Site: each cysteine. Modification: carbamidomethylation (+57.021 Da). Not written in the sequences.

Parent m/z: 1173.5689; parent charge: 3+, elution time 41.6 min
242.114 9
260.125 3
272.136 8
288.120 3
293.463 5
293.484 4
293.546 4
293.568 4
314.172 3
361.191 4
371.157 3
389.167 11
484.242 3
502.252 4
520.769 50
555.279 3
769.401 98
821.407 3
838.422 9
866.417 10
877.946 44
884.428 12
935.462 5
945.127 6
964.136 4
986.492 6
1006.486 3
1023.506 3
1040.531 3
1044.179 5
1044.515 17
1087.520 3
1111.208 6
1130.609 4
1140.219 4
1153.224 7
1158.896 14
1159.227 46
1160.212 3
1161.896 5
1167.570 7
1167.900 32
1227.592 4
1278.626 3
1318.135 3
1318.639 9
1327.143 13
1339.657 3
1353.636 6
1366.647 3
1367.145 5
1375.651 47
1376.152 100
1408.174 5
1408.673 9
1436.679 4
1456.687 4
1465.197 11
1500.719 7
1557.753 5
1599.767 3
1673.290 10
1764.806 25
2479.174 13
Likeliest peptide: TSAELAGGPYTGTGTREDLGQTVTDRN[Deamidated]GNYIFR
Est. probability: 90%
Modifications: deamidation on N27 | Chemical formula: C149H232N44O55 | Share of listed intensity explained: 72% | From protein: Uncharacterized protein (NITINOP_1582, A0A0S4KTC6) | Protein positions: 272-304 | Neutral mass: 3517.685 Da | Order not shown by the fragments: T1-A3, A6-E17, G20-D25, G28-R33
Matched peaks:
1376.152 b27(2+) iso1
769.401 y6
520.769 y8(2+)
1375.651 b27(2+)
877.946 y15(2+)
1167.900 precursor-17(3+)
1764.806 b18
2479.174 b25
884.428 y7
389.167 b4
1465.197 y27-17(2+)
1408.673 y25-17(2+) iso1
1318.639 b26(2+) iso1
242.114 b3-18
272.136 int DR
1167.570 precursor-18(3+)
1500.719 y28-17(2+)
1367.145 b27-17(2+)
935.462 y16(2+)
1408.174 y25-17(2+)
502.252 b5
1436.679 y26-17(2+)
1227.592 y22-17(2+)
371.157 b4-18
260.125 b3
1023.506 y8-17
484.242 b5-18
1318.135 b26(2+)
288.120 int SAE
555.279 b6-18
314.172 int AEL
1366.647 b27-18(2+)
821.407 y14(2+)
1040.531 y8

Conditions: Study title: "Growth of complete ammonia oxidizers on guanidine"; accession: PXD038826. Sample species: Candidatus Nitrospira inopinata. Peptides were produced with trypsin as the protease. Instrument: Q Exactive HF (fragmentation by HCD).